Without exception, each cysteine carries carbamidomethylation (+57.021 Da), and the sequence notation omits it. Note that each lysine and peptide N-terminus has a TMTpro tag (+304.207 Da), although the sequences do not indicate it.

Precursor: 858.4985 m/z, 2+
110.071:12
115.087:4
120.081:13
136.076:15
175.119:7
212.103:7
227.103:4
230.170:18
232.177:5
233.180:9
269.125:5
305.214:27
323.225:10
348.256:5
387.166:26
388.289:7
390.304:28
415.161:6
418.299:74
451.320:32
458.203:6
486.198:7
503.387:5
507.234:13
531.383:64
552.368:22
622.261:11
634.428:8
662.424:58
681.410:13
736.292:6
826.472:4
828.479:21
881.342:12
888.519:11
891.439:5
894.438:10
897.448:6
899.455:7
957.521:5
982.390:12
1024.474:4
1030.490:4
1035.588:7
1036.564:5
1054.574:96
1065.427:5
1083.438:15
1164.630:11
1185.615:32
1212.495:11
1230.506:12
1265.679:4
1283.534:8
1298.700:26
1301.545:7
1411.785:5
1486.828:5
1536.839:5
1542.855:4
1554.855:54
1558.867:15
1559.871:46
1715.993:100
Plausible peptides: {"IIMPEFETK": 0.99}
Modifications: only the fixed ones
Molecular formula: C67[13C]14H132N12[15N]4O21S
Intensity explained: 60%
Cleavages seen: 8 of 8
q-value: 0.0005
Marked peaks: 120.081 is imm(F), 227.103 is PE internal, 305.214 is tag ion, 390.304 is a1+, 418.299 is b1+, 451.320 is y1+, 503.387 is a2+, 531.383 is b2+, 552.368 is y2+, 634.428 is a3+, 662.424 is b3+, 681.410 is y3+, 828.479 is y4+, 888.519 is b5+, 957.521 is y5+, 1035.588 is b6+, 1036.564 is y6-H2O+, 1054.574 is y6+, 1164.630 is b7+, 1185.615 is y7+, 1265.679 is b8+, 1298.700 is y8+, 1715.993 is p+

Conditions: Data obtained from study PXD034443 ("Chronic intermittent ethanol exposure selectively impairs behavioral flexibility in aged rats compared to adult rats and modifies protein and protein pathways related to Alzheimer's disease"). Sample species: Rattus norvegicus. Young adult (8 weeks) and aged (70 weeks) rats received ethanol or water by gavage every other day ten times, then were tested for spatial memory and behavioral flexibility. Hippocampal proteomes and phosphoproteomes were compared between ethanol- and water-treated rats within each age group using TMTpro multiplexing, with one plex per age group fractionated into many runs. Conditions of this sample: material: hippocampus; time: young adult (8 weeks old at start); tmt mix: ethanol gavage and water gavage rats; fraction: 9. Digestion of the proteins employed trypsin. Measurements were performed with Q Exactive HF as the instrument.